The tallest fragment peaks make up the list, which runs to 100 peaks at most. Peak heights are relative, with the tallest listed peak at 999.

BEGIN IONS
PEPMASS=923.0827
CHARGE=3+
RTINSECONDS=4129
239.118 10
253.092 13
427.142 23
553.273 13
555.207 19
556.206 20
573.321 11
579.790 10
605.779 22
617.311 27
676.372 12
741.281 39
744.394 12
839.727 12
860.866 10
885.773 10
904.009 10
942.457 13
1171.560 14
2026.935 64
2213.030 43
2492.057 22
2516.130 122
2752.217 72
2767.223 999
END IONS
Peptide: DHC[+71.0371]QWGSPFSVIEYEC[+71.0371]KPNETR (prob. 0.90)
Modifications: propionamide on C3 and propionamide on C16
Elemental formula: C120H175N33O39S2
Precursor mass error: +3.5 ppm
Cleavages seen: 8 of 21
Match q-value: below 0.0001
Protein match: CB1 cannabinoid receptor-interacting protein 1 (CNRIP1, Q96F85)
Observed mass: 2766.226 Da
Residues the ladder does not order: D1-H2, G6-E13, E15-C16, K17-E20, T21-R22
Ions assigned: p+ 2767.223, y17+ 2026.935, y18+ 2213.030, b5+ 741.281, b3+ 427.142, b20+ 2492.057, y9++ 605.779, b4+ 555.207, b2+ 253.092, y6+ 744.394, b14++ 860.866

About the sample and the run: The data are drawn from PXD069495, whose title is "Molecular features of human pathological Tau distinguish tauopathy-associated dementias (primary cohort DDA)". Organism: Homo sapiens. Recorded for this sample: material: cerebral cortex; clinical group: Alzheimer disease; extract: sarkosyl-insoluble fraction. Digestion was done with trypsin. Recorded on timsTOF Pro.